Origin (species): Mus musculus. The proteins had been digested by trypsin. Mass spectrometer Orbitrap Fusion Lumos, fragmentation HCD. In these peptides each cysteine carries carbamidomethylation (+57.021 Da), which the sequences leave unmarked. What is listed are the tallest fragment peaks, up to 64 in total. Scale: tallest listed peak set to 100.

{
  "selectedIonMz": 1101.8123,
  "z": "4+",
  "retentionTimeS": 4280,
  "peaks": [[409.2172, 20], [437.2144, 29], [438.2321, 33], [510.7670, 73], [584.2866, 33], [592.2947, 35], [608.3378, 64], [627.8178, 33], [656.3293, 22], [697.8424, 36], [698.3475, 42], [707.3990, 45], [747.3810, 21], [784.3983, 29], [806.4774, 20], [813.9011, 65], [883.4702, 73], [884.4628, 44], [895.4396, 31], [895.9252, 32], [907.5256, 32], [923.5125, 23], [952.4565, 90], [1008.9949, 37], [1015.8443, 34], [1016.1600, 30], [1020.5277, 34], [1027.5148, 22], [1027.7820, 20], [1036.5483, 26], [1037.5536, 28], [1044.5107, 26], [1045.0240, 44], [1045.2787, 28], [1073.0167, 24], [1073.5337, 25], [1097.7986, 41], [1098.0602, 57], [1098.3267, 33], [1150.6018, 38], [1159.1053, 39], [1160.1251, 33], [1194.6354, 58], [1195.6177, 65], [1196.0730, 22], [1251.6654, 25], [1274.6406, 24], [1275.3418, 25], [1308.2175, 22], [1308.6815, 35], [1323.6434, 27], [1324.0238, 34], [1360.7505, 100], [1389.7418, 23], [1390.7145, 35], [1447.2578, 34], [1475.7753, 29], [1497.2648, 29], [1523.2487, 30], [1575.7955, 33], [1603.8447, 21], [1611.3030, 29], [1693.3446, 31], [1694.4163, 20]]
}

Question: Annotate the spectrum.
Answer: 438.2321 (y3), 608.3378 (y5), 707.3990 (y6), 806.4774 (y7), 907.5256 (y8), 1036.5483 (y9), 1150.6018 (y10), 1360.7505 (y12), 1475.7753 (y13), 1603.8447 (y14), 923.5125 (y16^2), 1037.5536 (y18^2), 1159.1053 (y20^2), 1194.6354 (y21^2), 1308.2175 (y23^2), 1389.7418 (y24^2), 1447.2578 (y25^2), 1575.7955 (y28^2), 1611.3030 (y29^2), 437.2144 (b4), 584.2866 (b5), 784.3983 (b7), 883.4702 (b8), 1020.5277 (b9), 510.7670 (b9^2), 592.2947 (b10^2), 627.8178 (b11^2), 656.3293 (b12^2), 813.9011 (b15^2), 895.4396 (b16^2), 952.4565 (b17^2), 1008.9949 (b18^2), 1044.5107 (b19^2), 1073.0167 (b20^2), 697.8424 (b13-H2O^2), 747.3810 (b14-H2O^2), 409.2172 (a4), 698.3475 (b13-H2O^2 isotope)

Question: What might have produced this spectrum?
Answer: VEAHFSLVHYAGTVDYNIAGWLDKNKDPLNETVVGLYQK 99%